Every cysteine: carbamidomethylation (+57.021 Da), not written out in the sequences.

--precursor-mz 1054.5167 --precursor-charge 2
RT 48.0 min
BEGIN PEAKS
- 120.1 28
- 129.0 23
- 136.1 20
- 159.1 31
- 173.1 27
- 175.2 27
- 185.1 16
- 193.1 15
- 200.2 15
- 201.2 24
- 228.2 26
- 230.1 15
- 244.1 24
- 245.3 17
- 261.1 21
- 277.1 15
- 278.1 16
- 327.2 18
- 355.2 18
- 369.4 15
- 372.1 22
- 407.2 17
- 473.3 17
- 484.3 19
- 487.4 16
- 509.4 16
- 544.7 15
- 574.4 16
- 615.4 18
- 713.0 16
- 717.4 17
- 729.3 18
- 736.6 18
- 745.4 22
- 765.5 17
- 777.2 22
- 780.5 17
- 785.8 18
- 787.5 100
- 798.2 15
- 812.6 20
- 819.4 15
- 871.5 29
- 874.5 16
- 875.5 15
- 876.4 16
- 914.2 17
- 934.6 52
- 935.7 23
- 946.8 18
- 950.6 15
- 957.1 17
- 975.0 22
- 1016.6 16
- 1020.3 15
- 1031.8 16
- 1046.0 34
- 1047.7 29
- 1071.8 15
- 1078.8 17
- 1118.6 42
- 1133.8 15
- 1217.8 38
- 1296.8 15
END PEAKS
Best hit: QENINYEVAIFPWNASGR (strong, 90%)
Mods: none | Molecular formula: C95H138N26O29 | Monoisotopic mass: 2107.0123 Da | Precursor error: +3.1 ppm | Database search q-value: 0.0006 | Protein match: Dihydrolipoyl dehydrogenase (lpdA, P57303) | Location: 369-386 | Neutral mass: 2107.019 Da | Order taken from the database: Q1-N3, N5-E7, P12-G17
Assignments:
175.2,y1 +R
787.5,y7
934.6,y8 +F
1047.7,y9 +I
1118.6,y10 +A
1217.8,y11 +V
812.6,y14²⁺ +NYE
372.1,b3 +QEN
355.2,b3-NH3
745.4,b6-NH3
874.5,b7-NH3
230.1,a2
1046.0,prec-H2O²⁺
120.1,Imm-F
136.1,Imm-Y
159.1,Imm-W
935.7,y8 iso1

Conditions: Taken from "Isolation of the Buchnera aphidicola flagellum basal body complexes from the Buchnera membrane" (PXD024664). The biological source of the sample is Buchnera aphidicola str. APS (Acyrthosiphon pisum). Conditions of this sample: strain: APS (symbiont of Acyrthosiphon pisum); material: Buchnera cells isolated from pea aphids; host: Acyrthosiphon pisum line LSR1, 4th instar. Digest: trypsin. The instrument was Orbitrap Fusion. Fragments were measured at unit resolution, so match them within 0.5 m/z.